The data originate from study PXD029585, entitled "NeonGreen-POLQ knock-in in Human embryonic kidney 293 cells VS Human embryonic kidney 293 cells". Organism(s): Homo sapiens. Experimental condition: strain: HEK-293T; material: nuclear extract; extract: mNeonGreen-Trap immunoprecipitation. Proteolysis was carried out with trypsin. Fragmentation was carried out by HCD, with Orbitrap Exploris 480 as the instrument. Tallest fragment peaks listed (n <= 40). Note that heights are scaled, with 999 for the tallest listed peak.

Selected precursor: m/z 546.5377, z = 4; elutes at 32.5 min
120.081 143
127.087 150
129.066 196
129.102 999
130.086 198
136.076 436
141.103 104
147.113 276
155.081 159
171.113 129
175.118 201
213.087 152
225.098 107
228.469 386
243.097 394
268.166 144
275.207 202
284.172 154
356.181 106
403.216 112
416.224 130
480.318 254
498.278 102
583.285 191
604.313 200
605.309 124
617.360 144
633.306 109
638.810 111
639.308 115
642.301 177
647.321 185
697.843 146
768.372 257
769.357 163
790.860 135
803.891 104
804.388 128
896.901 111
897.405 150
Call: GPLVLPAGGGAQDESGSRIHHK
ID confidence: 90%
Mods: none
Chemical formula: C93H151N31O30
Calculated mass: 2182.1243 Da
Source protein: PWWP domain-containing DNA repair factor 3A (PWWP3A, Q2TAK8)
Order not shown by the fragments: G1-P2, V4-L5, G8-A11, D13-H20
Peak annotations:
a(2)+	127.087
y(1)-H2O+	129.102
y(1)-NH3+	130.086
y(1)+	147.113
b(2)+	155.081
b(3)+	268.166
y(2)+	284.172
b(5)+	480.318
y(10)++	583.285
y(11)-NH3++	638.810
y(11)-NH3++ M+1	639.308
y(11)++	647.321
y(15)++	768.372
y(16)++	803.891
y(16)++ M+1	804.388